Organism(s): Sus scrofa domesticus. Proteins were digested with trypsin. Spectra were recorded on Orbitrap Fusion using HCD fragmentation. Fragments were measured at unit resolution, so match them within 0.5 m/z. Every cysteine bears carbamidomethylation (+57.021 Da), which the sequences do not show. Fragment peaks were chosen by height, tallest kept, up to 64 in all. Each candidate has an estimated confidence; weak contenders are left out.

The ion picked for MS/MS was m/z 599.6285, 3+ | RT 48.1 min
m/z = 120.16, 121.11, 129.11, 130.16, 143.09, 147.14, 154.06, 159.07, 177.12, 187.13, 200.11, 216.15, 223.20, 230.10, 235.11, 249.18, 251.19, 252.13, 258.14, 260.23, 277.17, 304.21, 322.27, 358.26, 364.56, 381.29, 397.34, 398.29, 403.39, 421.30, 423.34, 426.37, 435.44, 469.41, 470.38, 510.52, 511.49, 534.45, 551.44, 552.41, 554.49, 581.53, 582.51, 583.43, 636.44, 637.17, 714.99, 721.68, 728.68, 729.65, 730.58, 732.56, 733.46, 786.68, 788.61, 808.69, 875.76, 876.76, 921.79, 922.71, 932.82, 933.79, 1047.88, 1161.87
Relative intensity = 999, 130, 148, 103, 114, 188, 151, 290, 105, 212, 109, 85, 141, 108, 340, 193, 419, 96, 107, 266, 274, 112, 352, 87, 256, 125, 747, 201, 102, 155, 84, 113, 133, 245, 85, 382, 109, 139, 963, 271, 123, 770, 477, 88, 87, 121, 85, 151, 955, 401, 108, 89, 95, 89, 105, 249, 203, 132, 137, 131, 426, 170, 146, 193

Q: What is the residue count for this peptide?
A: 16 residues in total.

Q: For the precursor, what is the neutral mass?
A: 1795.864 Da, where the mass equals 3 times (m/z − 1.00728).

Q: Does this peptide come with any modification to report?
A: Yep: oxidation on M3.

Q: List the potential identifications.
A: VSM[+15.9949]SSQNDGFFAIHLK - 0.99

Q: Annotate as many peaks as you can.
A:
120.16: imm(F)
147.14: y1
187.13: b2
260.23: y2
397.34: y3
398.29: y3 isotope
403.39: b4-H2O
421.30: b4
510.52: y4
511.49: y4 isotope
581.53: y5
636.44: b6
728.68: y6
729.65: y6 isotope
732.56: y13++ or b7-H2O
733.46: b7-NH3
875.76: y7
876.76: y7 isotope
932.82: y8
933.79: y8 isotope
1047.88: y9
1161.87: y10

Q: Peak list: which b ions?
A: b2, b4 and b6.

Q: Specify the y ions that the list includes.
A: y1, y2, y3, y4, y5, y6, y7, y8, y9 and y10.

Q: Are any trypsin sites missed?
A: No missed cleavages.